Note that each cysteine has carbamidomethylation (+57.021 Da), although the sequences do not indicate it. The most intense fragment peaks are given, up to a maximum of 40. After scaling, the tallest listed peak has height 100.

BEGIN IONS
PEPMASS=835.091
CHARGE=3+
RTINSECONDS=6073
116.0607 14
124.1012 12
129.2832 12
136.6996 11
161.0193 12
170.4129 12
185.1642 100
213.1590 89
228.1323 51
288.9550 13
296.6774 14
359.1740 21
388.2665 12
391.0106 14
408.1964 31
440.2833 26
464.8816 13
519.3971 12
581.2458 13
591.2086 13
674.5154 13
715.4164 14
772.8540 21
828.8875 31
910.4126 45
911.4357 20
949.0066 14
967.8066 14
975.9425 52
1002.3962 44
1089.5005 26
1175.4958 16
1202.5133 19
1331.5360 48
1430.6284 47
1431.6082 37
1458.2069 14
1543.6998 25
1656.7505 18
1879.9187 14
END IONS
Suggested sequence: VLLNIMYLIVETVHQECEGDK
Confidence in the match: confident, 99%
Mods: only the fixed ones | Calculated mass: 2502.2498 Da | Explained intensity: 64% | Cleavages seen: 11 of 20 | Protein: Striatin-interacting protein 1 (STRIP1, Q5VSL9) | Position in protein: 218-238 | Species: Homo sapiens | Order not shown by the fragments: V1-L2, T12-V13, H14-K21
Fragment annotation: 185.1642: a2+, 213.1590: b2+, 228.1323: internal LN, 359.1740: internal NIM, 440.2833: b4+, 591.2086: y5-NH3+, 828.8875: y14++, 910.4126: y15++, 975.9425: y16++, 1002.3962: y8+, 1089.5005: y18++, 1202.5133: y10+, 1331.5360: y11+, 1430.6284: y12+, 1543.6998: y13+, 1656.7505: y14+

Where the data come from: The sample under study is from Homo sapiens. The protease here was trypsin. The peptide ions were fragmented by HCD.